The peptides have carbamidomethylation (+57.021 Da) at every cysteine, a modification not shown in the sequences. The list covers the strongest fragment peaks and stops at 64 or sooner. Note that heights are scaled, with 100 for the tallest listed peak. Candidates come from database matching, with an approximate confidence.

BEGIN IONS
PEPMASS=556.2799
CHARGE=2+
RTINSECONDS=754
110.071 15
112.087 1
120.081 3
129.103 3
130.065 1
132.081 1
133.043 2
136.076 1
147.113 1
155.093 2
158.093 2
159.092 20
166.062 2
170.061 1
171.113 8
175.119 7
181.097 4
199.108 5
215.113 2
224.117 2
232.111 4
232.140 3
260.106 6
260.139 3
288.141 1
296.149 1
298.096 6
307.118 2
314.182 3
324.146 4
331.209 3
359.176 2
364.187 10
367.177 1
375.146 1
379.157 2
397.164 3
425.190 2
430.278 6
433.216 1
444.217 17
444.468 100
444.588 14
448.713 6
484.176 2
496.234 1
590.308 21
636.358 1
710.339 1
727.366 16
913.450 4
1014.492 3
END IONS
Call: PTWHCVVGR
How sure: 0.99
Modifications: only the fixed ones; Chemical formula: C49H74N16O12S; Mass error: +5.4 ppm; Matched intensity: 52%; Backbone bonds with an ion: 8 of 8; Measured neutral mass: 1110.545 Da; Specificity: one end was not made by the enzyme; Stretches of unproven order: none
Ion assignments:
| m/z | ion |
|---|---|
| 110.07 | Imm-H |
| 112.09 | Imm-R-NH3 |
| 133.04 | Imm-C(cam) |
| 158.09 | y1-NH3 |
| 159.09 | Imm-W |
| 171.11 | a2 |
| 175.12 | y1 |
| 181.10 | b2-H2O |
| 199.11 | b2 |
| 215.11 | y2-NH3 |
| 232.11 | int CV-CO |
| 232.14 | y2 |
| 260.11 | int CV |
| 296.15 | int WH-CO |
| 298.10 | int HC |
| 314.18 | y3-NH3 |
| 324.15 | int WH |
| 331.21 | y3 |
| 359.18 | int CVV |
| 364.19 | y6++ |
| 367.18 | b3-H2O |
| 397.16 | int HCV |
| 425.19 | int TWH |
| 430.28 | y4 |
| 448.71 | y7-NH3++ |
| 484.18 | int WHC |
| 496.23 | int HCVV |
| 590.31 | y5 |
| 710.34 | y6-NH3 |
| 727.37 | y6 |
| 913.45 | y7 |
| 1014.49 | y8 |

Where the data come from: The study covers Rattus norvegicus and Clonorchis sinensis. Conditions of this sample: time: adult stage. Proteins were subjected to digestion with trypsin. Tandem mass spectra were obtained on LTQ Orbitrap Elite.